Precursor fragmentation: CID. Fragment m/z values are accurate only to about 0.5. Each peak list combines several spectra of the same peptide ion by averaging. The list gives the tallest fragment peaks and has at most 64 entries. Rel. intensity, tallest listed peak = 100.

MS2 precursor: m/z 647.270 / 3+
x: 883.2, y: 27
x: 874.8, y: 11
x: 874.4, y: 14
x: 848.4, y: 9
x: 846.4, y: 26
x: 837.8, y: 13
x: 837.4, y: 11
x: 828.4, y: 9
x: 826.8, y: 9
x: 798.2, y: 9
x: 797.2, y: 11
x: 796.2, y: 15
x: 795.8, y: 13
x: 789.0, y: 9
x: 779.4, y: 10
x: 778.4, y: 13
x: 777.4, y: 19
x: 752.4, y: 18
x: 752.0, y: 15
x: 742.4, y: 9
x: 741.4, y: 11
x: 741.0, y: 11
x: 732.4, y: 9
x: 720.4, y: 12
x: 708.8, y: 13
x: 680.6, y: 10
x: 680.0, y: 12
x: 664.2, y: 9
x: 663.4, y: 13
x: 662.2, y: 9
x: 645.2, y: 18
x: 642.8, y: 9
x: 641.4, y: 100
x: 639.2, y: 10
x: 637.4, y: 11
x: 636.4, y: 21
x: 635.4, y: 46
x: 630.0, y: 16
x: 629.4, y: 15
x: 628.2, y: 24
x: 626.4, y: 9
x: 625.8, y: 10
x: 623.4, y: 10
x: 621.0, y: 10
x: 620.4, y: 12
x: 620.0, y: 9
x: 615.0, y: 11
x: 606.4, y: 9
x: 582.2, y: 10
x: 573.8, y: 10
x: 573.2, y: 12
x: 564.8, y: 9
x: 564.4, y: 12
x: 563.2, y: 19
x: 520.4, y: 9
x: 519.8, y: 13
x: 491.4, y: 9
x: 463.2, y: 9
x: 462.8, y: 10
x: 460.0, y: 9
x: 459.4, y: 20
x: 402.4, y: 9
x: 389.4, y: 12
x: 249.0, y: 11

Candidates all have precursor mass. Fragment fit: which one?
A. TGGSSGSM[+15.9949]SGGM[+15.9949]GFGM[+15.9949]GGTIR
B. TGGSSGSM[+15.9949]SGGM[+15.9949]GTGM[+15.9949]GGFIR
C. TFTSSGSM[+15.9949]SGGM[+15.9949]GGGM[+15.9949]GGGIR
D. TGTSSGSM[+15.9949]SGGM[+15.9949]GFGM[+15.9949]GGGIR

The answer is C, TFTSSGSM[+15.9949]SGGM[+15.9949]GGGM[+15.9949]GGGIR.

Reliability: 0.99
Assigned peaks: 641.4 -> precursor-H2O(3+), 846.4 -> y19(2+), 459.4 -> y5, 777.4 -> y9, 752.4 -> y17(2+), 796.2 -> y18(2+), 663.4 -> y7, 519.8 -> y12(2+), 708.8 -> y16(2+), 720.4 -> y8, 741.4 -> b16(2+), 680.6 -> y15(2+), 462.8 -> y10(2+), 606.4 -> y6, 402.4 -> y4, 491.4 -> y11(2+)